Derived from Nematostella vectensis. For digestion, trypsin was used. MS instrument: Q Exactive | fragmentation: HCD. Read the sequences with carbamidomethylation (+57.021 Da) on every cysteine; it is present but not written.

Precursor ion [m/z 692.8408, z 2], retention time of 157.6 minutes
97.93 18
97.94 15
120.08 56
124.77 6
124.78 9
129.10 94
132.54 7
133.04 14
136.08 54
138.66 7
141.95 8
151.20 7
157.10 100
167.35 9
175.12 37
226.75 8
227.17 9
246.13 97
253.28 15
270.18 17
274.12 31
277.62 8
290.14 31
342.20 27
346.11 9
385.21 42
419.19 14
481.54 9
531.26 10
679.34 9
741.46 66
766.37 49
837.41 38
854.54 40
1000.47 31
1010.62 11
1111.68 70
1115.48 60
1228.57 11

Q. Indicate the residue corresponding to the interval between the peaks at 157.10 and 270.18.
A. Peak-to-peak difference 113.08; matches leucine or isoleucine (L/I), residue mass 113.08.

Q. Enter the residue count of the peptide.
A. Number of residues: 11.

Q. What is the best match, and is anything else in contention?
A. (+43.01)-LLDYASFLEDR - 85%

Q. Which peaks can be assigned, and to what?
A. 120.08 = immonium F; 129.10 = a1; 136.08 = immonium Y; 157.10 = b1; 175.12 = y1; 270.18 = b2; 290.14 = y2; 385.21 = b3; 419.19 = y3; 679.34 = y5; 766.37 = y6; 837.41 = y7; 1000.47 = y8; 1115.48 = y9; 1228.57 = y10